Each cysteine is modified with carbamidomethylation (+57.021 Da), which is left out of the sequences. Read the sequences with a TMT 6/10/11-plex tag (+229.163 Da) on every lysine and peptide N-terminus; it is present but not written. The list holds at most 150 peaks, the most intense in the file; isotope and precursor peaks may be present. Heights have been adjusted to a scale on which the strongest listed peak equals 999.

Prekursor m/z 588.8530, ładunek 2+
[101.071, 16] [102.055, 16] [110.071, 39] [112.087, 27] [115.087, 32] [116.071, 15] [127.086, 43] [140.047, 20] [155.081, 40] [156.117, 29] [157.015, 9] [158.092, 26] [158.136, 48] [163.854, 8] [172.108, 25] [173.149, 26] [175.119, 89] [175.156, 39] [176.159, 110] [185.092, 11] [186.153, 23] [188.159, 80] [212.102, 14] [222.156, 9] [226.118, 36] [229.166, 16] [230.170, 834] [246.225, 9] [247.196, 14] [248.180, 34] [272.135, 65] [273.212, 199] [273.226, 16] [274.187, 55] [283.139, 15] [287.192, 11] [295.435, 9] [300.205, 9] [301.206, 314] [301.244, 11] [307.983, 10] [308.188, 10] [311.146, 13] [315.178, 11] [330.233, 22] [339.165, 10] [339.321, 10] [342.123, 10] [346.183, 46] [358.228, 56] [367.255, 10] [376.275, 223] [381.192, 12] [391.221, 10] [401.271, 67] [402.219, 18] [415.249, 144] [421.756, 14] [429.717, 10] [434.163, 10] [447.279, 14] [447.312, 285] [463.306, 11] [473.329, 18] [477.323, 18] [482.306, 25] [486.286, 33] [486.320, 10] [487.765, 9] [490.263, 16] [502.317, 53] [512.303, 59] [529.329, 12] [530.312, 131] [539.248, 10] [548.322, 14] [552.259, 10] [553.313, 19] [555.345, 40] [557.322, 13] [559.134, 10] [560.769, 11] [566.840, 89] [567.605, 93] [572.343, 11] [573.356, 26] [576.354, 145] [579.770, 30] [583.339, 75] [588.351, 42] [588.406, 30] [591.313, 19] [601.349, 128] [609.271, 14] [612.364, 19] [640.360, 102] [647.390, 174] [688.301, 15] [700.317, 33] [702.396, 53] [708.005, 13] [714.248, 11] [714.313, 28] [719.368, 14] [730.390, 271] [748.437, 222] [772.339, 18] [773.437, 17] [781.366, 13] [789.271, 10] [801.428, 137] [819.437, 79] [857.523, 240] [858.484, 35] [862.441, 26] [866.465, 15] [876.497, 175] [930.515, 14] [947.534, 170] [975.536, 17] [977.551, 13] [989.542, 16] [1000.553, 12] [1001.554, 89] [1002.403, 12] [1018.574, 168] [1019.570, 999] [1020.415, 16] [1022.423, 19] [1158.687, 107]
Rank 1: AQTAEAK
Assignment confidence: 0.99
Formula: C45[13C]8H91N11[15N]2O16
Error: -0.1 ppm
Share of listed intensity explained: 45%
Bonds covered: 6 of 6
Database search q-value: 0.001
From protein: Hflx-type G domain-containing protein (NEMVEDRAFT_v1g198618, A7RKY6)
Protein positions: 203-209
Species: Nematostella vectensis
Measured neutral mass: 1175.691 Da
Fragment ions: 101.071 imm Q; 102.055 imm E; 230.170 intact tag; 273.212 a1; 301.206 b1; 376.275 y1; 401.271 a2; 447.312 y2; 502.317 a3; 512.303 b3-H2O; 530.312 b3; 573.356 a4; 576.354 y3; 583.339 b4-H2O; 601.349 b4; 647.390 y4; 702.396 a5; 730.390 b5; 748.437 y5; 773.437 a6; 801.428 b6; 858.484 y6-H2O; 876.497 y6

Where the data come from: This one is from Nematostella vectensis. Conditions of this sample: material: decellularized mesoglea (extracellular matrix). Digestion of the proteins employed trypsin. The measurements were made on Q Exactive.